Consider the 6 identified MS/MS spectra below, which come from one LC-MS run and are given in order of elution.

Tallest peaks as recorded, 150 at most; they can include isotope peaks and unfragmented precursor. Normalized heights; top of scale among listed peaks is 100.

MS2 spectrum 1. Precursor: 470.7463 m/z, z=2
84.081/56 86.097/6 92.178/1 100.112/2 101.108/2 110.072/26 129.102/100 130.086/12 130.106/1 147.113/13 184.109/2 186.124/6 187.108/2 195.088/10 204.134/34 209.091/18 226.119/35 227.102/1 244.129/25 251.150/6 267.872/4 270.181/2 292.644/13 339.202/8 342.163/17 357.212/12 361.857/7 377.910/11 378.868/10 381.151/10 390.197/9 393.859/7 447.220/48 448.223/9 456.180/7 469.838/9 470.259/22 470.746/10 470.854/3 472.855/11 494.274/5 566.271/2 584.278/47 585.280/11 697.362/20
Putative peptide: DKIHGGEGK (99%)
Precursor mass error: +0.7 ppm | Bond coverage: 6 of 8 | Source protein: Dehydrin HIRD11 (HIRD11, Q9SLJ2)
Peak identities: 84.081 (immonium K-NH3); 86.097 (immonium L/I); 101.108 (immonium K); 110.072 (immonium H); 129.102 (y1-H2O); 130.086 (y1-NH3); 130.106 (y1-H2O isotope); 147.113 (y1); 186.124 (y2-H2O); 187.108 (y2-NH3); 195.088 (int. HG); 204.134 (y2); 226.119 (b2-H2O); 227.102 (b2-NH3); 244.129 (b2); 251.150 (int. IH); 292.644 (y6^2+); 339.202 (b3-H2O); 357.212 (b3); 381.151 (int. HGGE); 390.197 (y4); 447.220 (y5); 448.223 (y5 isotope); 470.746 (parent^2+); 494.274 (b4); 566.271 (y6-H2O); 584.278 (y6); 585.280 (y6 isotope); 697.362 (y7)

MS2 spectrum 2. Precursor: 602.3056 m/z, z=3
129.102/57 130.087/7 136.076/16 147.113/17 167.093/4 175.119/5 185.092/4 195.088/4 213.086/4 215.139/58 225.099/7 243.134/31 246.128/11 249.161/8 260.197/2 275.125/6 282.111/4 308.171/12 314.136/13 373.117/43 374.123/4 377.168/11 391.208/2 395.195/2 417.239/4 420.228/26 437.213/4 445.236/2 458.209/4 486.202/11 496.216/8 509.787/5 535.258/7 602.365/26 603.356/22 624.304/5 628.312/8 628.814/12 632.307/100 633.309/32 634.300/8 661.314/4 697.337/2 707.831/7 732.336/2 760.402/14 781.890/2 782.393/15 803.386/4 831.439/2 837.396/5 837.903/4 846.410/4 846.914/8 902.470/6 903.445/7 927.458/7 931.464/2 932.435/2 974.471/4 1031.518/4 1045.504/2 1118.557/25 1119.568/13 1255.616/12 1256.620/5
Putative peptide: IELGHHSEAAKPDC(cam)IK (99%)
Precursor mass error: +0.7 ppm | Bond coverage: 13 of 15
Peak identities: 129.102 (y1-H2O); 130.087 (y1-NH3); 147.113 (y1); 167.093 (int. GH-CO); 185.092 (int. PD-CO); 195.088 (int. GH); 213.086 (int. PD); 215.139 (a2); 225.099 (int. HS); 243.134 (b2); 260.197 (y2); 275.125 (int. HH); 308.171 (int. LGH); 373.117 (int. PDC(cam)); 374.123 (int. PDC(cam) isotope); 420.228 (y3); 437.213 (int. ELGH); 486.202 (int. PDC(cam)I); 535.258 (y4); 628.312 (y11^2+); 628.814 (y11^2+ isotope); 632.307 (y5); 633.309 (y5 isotope); 760.402 (y6); 781.890 (y14^2+); 831.439 (y7); 846.410 (y15^2+); 846.914 (y15^2+ isotope); 902.470 (y8); 974.471 (b9); 1031.518 (y9); 1045.504 (b10); 1118.557 (y10); 1119.568 (y10 isotope); 1255.616 (y11); 1256.620 (y11 isotope)

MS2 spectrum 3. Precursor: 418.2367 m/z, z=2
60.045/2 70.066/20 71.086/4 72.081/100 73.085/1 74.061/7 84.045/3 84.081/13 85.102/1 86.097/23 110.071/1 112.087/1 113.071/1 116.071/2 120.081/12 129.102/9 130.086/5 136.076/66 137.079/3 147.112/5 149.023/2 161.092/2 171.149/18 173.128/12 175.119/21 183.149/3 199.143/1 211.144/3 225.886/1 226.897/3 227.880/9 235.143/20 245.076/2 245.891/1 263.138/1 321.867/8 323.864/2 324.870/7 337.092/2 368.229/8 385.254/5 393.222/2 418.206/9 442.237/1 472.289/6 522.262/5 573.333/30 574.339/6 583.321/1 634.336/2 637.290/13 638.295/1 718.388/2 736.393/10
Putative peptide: VYTSPIR (99%)
Precursor mass error: -1.3 ppm | Bond coverage: 5 of 6
Peak identities: 60.045 (immonium S); 70.066 (immonium P); 72.081 (immonium V); 73.085 (immonium V isotope); 74.061 (immonium T); 86.097 (immonium L/I); 112.087 (immonium R-NH3); 136.076 (immonium Y); 137.079 (immonium Y isotope); 175.119 (y1); 183.149 (int. PI-CO); 211.144 (int. PI); 235.143 (a2); 263.138 (b2); 368.229 (y3-NH3); 385.254 (y3); 472.289 (y4); 573.333 (y5); 574.339 (y5 isotope); 718.388 (y6-H2O); 736.393 (y6)

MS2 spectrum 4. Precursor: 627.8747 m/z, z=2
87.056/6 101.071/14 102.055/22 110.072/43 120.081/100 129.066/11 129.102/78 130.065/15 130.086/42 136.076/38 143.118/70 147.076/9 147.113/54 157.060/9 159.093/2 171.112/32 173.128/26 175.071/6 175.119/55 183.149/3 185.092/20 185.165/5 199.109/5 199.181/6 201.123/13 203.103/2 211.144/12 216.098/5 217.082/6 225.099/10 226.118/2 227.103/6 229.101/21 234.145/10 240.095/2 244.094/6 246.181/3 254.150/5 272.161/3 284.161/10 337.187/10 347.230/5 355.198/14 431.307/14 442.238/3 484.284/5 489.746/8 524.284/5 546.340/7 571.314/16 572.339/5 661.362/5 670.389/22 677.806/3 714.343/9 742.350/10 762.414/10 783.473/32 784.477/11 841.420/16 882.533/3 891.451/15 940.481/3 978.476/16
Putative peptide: GITTVIVSHSIK (99%)
Precursor mass error: +0.4 ppm | Bond coverage: 9 of 11 | Source protein: ABC transporter I family member 17 (ABCI17, Q9C9W0)
Peak identities: 110.072 (immonium H); 129.102 (y1-H2O); 130.086 (y1-NH3); 143.118 (a2); 147.113 (y1); 171.112 (b2); 254.150 (b3-H2O); 272.161 (b3); 347.230 (y3); 355.198 (b4-H2O); 484.284 (y4); 571.314 (y5); 670.389 (y6); 783.473 (y7); 784.477 (y7 isotope); 882.533 (y8)

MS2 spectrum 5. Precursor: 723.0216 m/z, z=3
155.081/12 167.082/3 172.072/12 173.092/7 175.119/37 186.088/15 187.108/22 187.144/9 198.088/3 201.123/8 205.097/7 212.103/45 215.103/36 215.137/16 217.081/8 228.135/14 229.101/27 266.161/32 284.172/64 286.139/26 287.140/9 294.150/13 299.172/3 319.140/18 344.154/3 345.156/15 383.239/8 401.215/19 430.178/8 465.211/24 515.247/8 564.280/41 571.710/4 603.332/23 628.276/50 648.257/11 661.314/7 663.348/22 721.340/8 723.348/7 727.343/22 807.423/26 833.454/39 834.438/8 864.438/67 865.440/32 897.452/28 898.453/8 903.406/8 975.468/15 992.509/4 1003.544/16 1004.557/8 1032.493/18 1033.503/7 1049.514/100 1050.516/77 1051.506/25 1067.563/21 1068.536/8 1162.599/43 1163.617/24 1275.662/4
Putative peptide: ATNGFSEANLLGQGGFGYVHK (99%)
Precursor mass error: -3.0 ppm | Bond coverage: 11 of 20
Peak identities: 155.081 (b2-H2O); 173.092 (b2); 266.161 (y2-H2O); 284.172 (y2); 299.172 (int. ANL); 319.140 (int. NGF); 344.154 (b4); 383.239 (y3); 603.332 (y5); 807.423 (y7); 864.438 (y8); 865.440 (y8 isotope); 975.468 (y9-NH3); 992.509 (y9); 1032.493 (y10-NH3); 1033.503 (y10-NH3 isotope); 1049.514 (y10); 1050.516 (y10 isotope); 1162.599 (y11); 1275.662 (y12)

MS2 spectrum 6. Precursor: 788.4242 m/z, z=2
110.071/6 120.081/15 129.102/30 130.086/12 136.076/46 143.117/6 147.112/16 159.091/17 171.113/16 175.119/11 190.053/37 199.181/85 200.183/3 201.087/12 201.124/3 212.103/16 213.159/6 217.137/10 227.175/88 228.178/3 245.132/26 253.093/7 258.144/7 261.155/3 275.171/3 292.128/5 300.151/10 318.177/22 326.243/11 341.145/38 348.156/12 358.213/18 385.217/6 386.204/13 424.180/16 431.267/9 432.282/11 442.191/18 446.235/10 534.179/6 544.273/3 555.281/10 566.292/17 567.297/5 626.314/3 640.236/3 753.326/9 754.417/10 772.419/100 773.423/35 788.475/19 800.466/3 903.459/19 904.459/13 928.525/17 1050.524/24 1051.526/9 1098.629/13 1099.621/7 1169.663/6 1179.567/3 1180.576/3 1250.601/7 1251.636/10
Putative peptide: LLVAEFMPNETLAK (99%)
Precursor mass error: -2.5 ppm | Bond coverage: 8 of 13
Peak identities: 120.081 (immonium F); 129.102 (y1-H2O); 130.086 (y1-NH3); 143.117 (int. VA-CO); 147.112 (y1); 171.113 (int. VA); 199.181 (a2); 200.183 (a2 isotope); 201.087 (int. AE); 201.124 (y2-NH3); 212.103 (int. PN); 213.159 (int. LV); 227.175 (b2); 228.178 (b2 isotope); 326.243 (b3); 341.145 (int. PNE); 348.156 (int. AEF); 432.282 (y4); 442.191 (int. PNET); 626.314 (int. PNETLA); 772.419 (y7); 773.423 (y7 isotope); 903.459 (y8); 904.459 (y8 isotope); 1050.524 (y9); 1051.526 (y9 isotope); 1179.567 (y10); 1180.576 (y10 isotope); 1250.601 (y11)

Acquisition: The sample was obtained from Arabidopsis thaliana. The study sought candidate interactors of post-Golgi Rab GTPases in Arabidopsis roots. GFP-tagged RAB-A5c, RAB-A2a and RAB-G3f were pulled down with anti-GFP beads from crosslinked microsomes, with untagged wild-type Col-0 plants as control, about three replicates per line. Interactor lists were ranked by comparing the proteomes. Conditions of this sample: strain: Col-0; material: roots; treatment: naphthyl acetic acid; dose: 5 µM; time: 3 days after treatment (17 days growth); medium: 0.3x Murashige and Skoog, 1% sucrose, liquid; extract: anti-GFP co-immunoprecipitation of crosslinked microsomes. Proteins were proteolysed with trypsin. Instrument = Q Exactive.